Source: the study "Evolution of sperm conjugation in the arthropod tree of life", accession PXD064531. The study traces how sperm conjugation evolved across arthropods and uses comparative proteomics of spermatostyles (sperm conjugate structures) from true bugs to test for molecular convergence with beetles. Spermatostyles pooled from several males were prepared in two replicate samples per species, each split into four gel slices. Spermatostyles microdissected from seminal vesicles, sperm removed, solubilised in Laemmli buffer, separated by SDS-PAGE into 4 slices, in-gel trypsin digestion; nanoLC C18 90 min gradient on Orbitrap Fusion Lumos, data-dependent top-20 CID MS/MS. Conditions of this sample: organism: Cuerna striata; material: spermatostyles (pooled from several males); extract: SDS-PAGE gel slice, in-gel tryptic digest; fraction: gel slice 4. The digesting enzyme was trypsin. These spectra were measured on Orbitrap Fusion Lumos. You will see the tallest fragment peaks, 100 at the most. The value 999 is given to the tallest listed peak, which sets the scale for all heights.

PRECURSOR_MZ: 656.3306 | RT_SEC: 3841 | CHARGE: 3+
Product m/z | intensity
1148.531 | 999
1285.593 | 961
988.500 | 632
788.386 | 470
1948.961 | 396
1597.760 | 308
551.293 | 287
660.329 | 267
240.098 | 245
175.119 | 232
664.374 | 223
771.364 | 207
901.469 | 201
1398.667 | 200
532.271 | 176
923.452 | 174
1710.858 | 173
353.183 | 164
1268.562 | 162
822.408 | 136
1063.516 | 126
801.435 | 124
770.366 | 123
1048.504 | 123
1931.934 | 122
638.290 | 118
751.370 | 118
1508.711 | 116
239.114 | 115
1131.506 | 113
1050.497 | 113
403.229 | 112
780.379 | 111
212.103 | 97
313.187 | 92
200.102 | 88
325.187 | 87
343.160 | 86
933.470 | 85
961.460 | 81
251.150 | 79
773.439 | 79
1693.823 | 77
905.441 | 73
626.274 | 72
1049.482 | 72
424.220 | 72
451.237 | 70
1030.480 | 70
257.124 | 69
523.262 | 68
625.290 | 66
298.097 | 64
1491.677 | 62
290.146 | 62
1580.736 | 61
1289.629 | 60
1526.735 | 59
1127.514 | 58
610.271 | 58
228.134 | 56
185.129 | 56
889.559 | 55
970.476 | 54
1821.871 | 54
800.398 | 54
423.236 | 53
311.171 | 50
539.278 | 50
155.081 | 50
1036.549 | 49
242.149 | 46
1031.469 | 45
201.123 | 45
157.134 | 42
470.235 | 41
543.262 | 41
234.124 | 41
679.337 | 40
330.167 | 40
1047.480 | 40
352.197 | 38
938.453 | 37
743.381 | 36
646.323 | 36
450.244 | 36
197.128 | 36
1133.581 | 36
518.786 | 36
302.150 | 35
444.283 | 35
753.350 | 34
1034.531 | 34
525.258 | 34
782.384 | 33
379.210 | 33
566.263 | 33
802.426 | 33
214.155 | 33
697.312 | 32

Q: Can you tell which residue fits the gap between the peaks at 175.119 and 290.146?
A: A gap of 115.027 fits aspartate (D), residue mass 115.027.

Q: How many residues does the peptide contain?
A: Peptide length = 16 residues.

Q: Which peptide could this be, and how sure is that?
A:
1. QQIAQIHC(+57.02)SIQQELDR (99%)

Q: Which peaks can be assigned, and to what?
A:
ion	m/z
y9	1148.531
y10	1285.593
y8	988.500
y6	788.386
y13	1597.760
b5-H2O	551.293
y5	660.329
b2-NH3	240.098
y1	175.119
b6-H2O	664.374
y6-NH3	771.364
y7	901.469
y11	1398.667
y4	532.271
y14	1710.858
b3-NH3	353.183
y10-NH3	1268.562
b7-H2O	801.435
y6-H2O	770.366
b9-H2O	1048.504
y12-H2O	1508.711
b2-H2O	239.114
y9-NH3	1131.506
y3	403.229
QIA internal	313.187
AQ internal	200.102
b8-H2O	961.460
IH internal	251.150
y14-NH3	1693.823
b9-NH3	1049.482
b4-NH3	424.220
y7++	451.237
b2	257.124
HC(+57.02) internal	298.097
y2	290.146
y13-NH3	1580.736
b11-H2O	1289.629
y12	1526.735
IA internal	185.129
y15-NH3	1821.871
b4-H2O	423.236
QI internal	242.149
SI internal	201.123
IA-CO internal	157.134
b3-H2O	352.197
AQIH internal	450.244
QIH internal	379.210
y9-NH3++	566.263
b7-NH3	802.426
QI-CO internal	214.155

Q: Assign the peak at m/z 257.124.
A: m/z 257.124 is due to b2, that is, the first 2 residues (QQ), charge 1+.

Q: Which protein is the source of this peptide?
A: Uncharacterized protein (g.29387, A0A1B6EJR1, Cuerna arida), residues 9 to 24 (shared; other genes: 1).

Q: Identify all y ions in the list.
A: y1, y2, y3, y4, y5, y6, y7, y8, y9, y10, y11, y12, y13 and y14.